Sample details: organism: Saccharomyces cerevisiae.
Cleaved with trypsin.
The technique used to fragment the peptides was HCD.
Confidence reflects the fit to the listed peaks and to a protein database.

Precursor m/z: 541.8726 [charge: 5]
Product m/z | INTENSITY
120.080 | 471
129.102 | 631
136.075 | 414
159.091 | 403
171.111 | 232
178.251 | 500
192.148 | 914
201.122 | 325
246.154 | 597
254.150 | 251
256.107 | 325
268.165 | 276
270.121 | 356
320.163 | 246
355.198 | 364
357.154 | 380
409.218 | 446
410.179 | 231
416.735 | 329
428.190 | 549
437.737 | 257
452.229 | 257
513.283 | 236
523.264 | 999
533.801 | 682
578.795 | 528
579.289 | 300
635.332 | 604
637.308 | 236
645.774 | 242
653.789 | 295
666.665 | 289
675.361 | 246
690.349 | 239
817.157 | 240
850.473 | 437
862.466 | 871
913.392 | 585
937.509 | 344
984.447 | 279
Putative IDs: {"FKELFHPEQLIN[+0.9840]GKEDAANNYAR": 0.65}
Observed mass: 2704.327 Da
Fragment matches: 120.080 (immonium F) | 136.075 (immonium Y) | 246.154 (y2) | 409.218 (y3) | 523.264 (y4) | 578.795 (b9²⁺) | 635.332 (b10²⁺) | 637.308 (y5) | 653.789 (y12-NH3²⁺) | 666.665 (b17³⁺) | 690.349 (b18³⁺)